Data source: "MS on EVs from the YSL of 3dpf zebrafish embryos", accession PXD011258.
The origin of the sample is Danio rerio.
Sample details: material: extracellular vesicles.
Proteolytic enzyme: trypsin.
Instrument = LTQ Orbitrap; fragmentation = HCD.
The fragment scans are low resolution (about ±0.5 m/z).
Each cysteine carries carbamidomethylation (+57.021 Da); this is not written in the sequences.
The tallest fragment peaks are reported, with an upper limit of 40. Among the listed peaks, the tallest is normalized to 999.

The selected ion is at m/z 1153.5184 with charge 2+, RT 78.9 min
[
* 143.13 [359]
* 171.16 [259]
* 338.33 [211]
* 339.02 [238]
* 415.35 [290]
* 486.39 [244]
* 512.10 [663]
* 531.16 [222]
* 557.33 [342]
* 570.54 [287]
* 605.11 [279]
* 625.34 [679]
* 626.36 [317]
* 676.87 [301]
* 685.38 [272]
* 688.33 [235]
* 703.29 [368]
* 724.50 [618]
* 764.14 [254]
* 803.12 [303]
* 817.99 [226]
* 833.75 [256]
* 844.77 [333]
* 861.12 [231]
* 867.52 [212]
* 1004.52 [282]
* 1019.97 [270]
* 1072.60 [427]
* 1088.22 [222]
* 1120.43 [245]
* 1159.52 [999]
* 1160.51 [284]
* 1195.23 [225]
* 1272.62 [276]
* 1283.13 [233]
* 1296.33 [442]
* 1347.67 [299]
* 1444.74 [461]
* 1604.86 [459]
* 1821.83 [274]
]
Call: AVVDTSECGDLSSCTVLSSYR
Match confidence: very high, 99%
Other possibilities: none
Chemical formula: C93H152N26O38S2; Theoretical neutral mass: 2305.0202 Da; Mass error: +0.9 ppm; Explained intensity: 53%; Cleavages seen: 12 of 20; Organism: Danio rerio; Observed mass: 2305.022 Da
Ions assigned: y2 at 338.33; y4 at 512.10; y5 at 625.34; y6 at 724.50; y9 at 1072.60; y10 at 1159.52; y11 at 1272.62; y13 at 1444.74; y14 at 1604.86; y14²⁺ at 803.12; y15²⁺ at 867.52; b2 at 171.16; b5 at 486.39; a2 at 143.13; y12-H2O²⁺ or b7-NH3 at 685.38; y5 13C at 626.36; y10 13C at 1160.51